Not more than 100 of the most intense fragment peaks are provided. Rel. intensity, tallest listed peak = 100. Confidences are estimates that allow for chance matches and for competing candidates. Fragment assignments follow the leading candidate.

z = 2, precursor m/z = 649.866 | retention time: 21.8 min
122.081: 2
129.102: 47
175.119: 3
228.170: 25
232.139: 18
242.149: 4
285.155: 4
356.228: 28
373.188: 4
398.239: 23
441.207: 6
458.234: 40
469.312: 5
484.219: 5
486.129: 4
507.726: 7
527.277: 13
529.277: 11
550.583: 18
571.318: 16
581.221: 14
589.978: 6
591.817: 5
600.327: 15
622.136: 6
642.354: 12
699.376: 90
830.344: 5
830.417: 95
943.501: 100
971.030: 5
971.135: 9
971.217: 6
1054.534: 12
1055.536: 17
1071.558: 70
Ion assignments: y1 +R 175.119; y2 +G 232.139; y4 +PE 458.234; y5 +L 571.318; y6 +A 642.354; y7 +G 699.376; y8 +M 830.417; y9 +L 943.501; y10 +Q 1071.558; y11^2 +K 600.327; b2 +VK 228.170; b3 +Q 356.228; b4 +L 469.312; y4-NH3 441.207; y10-NH3 1054.534; y10-H2O^2 527.277; y11-NH3^2 591.817; internal-QL 242.149; internal-QLM 373.188
Candidate peptides:
1) VKQLMGALPEGR: very strong
Chemical formula: C56H99N17O16S; Observed mass: 1297.717 Da; Residues the ladder does not order: P9-E10

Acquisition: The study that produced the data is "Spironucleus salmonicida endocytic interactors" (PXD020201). Taxon: Spironucleus salmonicida. Digested with trypsin. Acquisition was done on Orbitrap Fusion Lumos.